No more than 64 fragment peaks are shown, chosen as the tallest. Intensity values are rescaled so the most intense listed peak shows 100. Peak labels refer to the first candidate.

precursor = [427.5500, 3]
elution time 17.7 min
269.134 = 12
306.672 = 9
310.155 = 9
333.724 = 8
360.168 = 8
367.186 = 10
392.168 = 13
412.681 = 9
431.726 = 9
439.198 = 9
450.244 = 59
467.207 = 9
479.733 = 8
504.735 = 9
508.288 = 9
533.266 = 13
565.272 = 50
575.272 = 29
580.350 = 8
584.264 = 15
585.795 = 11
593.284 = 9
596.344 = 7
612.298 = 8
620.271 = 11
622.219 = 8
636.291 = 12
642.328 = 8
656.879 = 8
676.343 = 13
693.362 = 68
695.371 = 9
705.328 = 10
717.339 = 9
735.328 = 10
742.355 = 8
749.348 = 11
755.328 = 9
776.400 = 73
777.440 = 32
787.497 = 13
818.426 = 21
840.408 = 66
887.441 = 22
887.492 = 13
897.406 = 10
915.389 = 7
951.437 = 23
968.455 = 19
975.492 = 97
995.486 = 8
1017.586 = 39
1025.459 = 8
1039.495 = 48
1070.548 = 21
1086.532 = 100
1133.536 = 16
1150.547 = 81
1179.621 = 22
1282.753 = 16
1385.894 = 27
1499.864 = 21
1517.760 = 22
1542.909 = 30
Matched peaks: 975.492 y8-CH4SO+; 776.400 y6-CH4SO+; 693.362 y5+; 840.408 y6+; 450.244 y3+; 565.272 y4+; 1039.495 y8+; 575.272 y9-H2O++; 951.437 y7-NH3+; 968.455 y7+; 676.343 y5-NH3+
Candidate sequences:
* LQAQM(+15.99)KDFQR	99%
Mods: oxidation on M5
Chemical formula: C54H89N17O17S
Monoisotopic mass: 1279.6343 Da
Precursor error: -4.8 ppm
Bonds covered: 6 of 9
Species: Homo sapiens
Measured neutral mass: 1279.628 Da
Order not shown by the fragments: L1-Q2, F8-R10

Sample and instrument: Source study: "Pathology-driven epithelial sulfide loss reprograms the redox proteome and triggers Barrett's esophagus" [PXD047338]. The sample comes from Homo sapiens. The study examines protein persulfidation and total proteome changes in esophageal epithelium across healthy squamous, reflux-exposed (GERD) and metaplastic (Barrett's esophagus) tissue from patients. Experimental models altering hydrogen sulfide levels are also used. Sample details: material: esophageal biopsy. Enzymatic digestion was performed using trypsin. Data acquired on timsTOF Pro 2.